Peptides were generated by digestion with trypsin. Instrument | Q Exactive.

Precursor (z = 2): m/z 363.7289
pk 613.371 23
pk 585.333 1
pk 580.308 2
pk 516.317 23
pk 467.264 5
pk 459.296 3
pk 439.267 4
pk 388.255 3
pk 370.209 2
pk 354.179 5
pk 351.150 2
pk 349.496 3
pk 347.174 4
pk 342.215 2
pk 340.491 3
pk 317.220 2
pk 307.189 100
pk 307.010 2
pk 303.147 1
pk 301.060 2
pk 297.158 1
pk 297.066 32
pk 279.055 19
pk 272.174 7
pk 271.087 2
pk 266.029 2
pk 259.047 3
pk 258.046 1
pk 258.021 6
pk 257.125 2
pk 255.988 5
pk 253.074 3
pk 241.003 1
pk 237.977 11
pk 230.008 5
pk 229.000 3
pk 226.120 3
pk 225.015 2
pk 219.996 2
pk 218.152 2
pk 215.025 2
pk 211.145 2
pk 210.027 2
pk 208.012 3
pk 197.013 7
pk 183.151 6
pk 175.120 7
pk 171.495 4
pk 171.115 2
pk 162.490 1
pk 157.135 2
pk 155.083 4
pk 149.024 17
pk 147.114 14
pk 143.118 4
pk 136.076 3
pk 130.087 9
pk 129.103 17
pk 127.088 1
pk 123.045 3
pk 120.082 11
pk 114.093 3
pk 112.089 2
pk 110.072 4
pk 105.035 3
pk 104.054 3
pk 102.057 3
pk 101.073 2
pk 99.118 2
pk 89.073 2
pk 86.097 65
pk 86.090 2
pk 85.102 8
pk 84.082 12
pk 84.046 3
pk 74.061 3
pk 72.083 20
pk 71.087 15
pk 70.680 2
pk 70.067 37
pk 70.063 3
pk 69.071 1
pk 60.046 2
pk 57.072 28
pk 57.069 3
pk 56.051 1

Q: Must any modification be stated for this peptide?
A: None.

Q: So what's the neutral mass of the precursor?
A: Evaluating 2 × (m/z − 1.00728) gives 725.443 Da.

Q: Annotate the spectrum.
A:
y1+ +K 147.11
y3+ +GI 317.22
y4+ +A 388.26
y5+ +A 459.30
y6+ +G 516.32
y7+ +P 613.37
y7++ 307.19
b2+ +LP 211.15
b6+ 467.26
y1-H2O+ 129.10
y1-NH3+ 130.09
a2+ 183.15
a6+ 439.27
int. PG-CO 127.09
int. GI-CO 143.12
int. PG 155.08
int. GI 171.12
int. PGA 226.12
int. GAAG 257.13
int. PGAA 297.16
int. PGAAG 354.18
Imm-P 70.07
Imm-K-NH3 84.08
Imm-L/I 86.10

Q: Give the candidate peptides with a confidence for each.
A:
* LPGAAGIK	firm, 98%

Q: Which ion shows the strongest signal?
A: Ion y7++ is the peak at m/z 307.189: the last 7 residues (PGAAGIK), charge 2+.

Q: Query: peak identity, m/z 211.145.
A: The annotation at m/z 211.145 is b2+, which stands for the first 2 residues (LP), charge 1+.

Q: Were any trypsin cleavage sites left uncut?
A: No site was missed.

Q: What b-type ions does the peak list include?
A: b2 and b6.